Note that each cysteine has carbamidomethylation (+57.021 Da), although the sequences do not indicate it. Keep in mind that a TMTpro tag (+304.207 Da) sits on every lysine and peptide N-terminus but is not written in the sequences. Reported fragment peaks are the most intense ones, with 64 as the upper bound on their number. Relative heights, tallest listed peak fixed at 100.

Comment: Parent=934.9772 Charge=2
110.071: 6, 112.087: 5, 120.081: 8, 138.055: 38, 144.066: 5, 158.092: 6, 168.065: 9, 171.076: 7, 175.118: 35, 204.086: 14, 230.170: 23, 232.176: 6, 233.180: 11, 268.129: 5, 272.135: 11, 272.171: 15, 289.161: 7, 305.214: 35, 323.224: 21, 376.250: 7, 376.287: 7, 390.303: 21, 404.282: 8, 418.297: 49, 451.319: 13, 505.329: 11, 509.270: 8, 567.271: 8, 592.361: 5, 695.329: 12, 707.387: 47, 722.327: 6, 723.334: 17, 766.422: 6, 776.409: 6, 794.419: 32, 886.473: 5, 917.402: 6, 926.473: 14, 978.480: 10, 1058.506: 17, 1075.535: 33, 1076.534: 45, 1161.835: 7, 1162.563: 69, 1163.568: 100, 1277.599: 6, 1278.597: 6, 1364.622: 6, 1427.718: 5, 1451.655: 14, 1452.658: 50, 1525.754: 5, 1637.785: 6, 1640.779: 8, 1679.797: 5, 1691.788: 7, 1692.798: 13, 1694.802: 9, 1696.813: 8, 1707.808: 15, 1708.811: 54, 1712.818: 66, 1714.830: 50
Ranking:
* ISSDSPPSVQFMNR [99%]
Elemental formula: C74[13C]7H130N20[15N]2O26S
Intensity explained: 40%
Backbone bonds with an ion: 10 of 13
Protein: C-X-C motif chemokine 16 (CXCL16, Q9H2A7)
Location: 44-57
Measured neutral mass: 1867.940 Da
Residues whose order the peaks leave open: P7-V9, F11-M12
Identified fragments: y10 = 1162.563, b1 = 418.297, b4 = 707.387, y1 = 175.118, cleaved tag = 305.214, y9 = 1075.535, b5 = 794.419, a1 = 390.303, y9-NH3 = 1058.506, y13 = 1451.655, y5 = 695.329, y2-NH3 = 272.135, b2 = 505.329, y8 = 978.480, int PPSVQ = 509.270, y4 = 567.271, F immonium = 120.081, y2 = 289.161, b5-H2O = 776.409, y12 = 1364.622, a5 = 766.422, y11 iso1 = 1278.597, y11 = 1277.599, y1-NH3 = 158.092, R-NH3 immonium = 112.087, b3 = 592.361

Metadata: The specimen is from Homo sapiens. The proteins were cleaved with trypsin. Instrument: Orbitrap Exploris 480; fragmentation: HCD.